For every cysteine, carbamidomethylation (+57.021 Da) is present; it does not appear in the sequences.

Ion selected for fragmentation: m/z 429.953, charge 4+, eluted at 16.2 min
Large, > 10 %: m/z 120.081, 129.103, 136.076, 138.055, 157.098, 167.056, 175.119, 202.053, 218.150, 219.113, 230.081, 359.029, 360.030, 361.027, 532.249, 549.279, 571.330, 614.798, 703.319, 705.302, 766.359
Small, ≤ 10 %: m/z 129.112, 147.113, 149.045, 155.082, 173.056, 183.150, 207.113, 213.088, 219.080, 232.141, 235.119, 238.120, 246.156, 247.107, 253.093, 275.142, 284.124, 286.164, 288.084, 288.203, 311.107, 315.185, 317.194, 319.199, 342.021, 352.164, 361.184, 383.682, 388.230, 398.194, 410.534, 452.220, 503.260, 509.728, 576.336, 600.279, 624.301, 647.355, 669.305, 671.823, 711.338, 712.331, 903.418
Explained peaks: 129.103 [a2], 129.112 [R immonium], 157.098 [b2], 175.119 [y1], 232.141 [y2], 238.120 [y5++], 361.184 [y3], 383.682 [y8++], 452.220 [y9++], 509.728 [y10++], 532.249 [y6], 614.798 [y12++], 669.305 [y7], 671.823 [y13++], 766.359 [y8], 903.418 [y9]
Proposed peptide: GVAM(ox)NPIDHPHGGGEGR (confidence 99%)
Elemental formula: C70H109N25O24S; Calculated monoisotopic mass: 1715.7798 Da; Bonds covered: 12 of 16; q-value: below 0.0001; Protein match: Large ribosomal subunit protein uL2 (rplB, A1B030); Observed mass: 1715.783 Da; Order taken from the database: G1-V2, A3-M4, P6-I7

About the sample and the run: In terms of species, the sample is from Paracoccus denitrificans PD1222. Recorded for this sample: strain: PD1222; material: cells; time: mid-exponential phase; extract: SDS lysate, tryptic peptides (SP3). The peptides result from digestion with trypsin. Mass spectrometer used: Q Exactive.